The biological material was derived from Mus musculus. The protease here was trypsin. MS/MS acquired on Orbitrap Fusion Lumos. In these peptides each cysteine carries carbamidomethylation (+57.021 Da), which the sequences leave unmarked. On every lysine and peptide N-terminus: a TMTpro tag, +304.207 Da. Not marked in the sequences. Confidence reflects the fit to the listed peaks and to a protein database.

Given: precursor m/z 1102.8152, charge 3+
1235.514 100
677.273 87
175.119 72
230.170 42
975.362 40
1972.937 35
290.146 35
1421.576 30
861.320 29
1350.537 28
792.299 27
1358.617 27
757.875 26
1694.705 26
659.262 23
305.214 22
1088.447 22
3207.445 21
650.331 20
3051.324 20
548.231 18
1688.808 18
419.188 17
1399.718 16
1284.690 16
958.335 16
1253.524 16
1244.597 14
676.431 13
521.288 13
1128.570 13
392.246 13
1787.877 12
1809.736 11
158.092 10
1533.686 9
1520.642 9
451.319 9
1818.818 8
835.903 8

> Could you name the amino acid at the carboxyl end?
Arginine, R.

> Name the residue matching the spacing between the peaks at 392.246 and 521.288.
Observed 129.042, residue mass 129.043, matched to glutamate (E).

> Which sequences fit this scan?
SEESKDDDSSVADFLNS(+79.97)DEEEDR
Match confidence: near certain, 99%

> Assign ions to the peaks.
175.119 [y1], 290.146 [y2], 419.188 [y3], 548.231 [y4], 677.273 [y5], 792.299 [y6], 392.246 [b1], 521.288 [b2], 650.331 [b3], 1284.690 [b6], 1399.718 [b7], 757.875 [b8^2+], 1688.808 [b10], 1787.877 [b11], 158.092 [y1-NH3], 659.262 [y5-H2O], 861.320 [y7-H3PO4], 975.362 [y8-H3PO4], 1088.447 [y9-H3PO4], 1235.514 [y10-H3PO4], 1350.537 [y11-H3PO4], 1421.576 [y12-H3PO4], 1520.642 [y13-H3PO4], 1694.705 [y15-H3PO4], 1809.736 [y16-H3PO4], 835.903 [b10-H2O^2+], 305.214 [cleaved tag]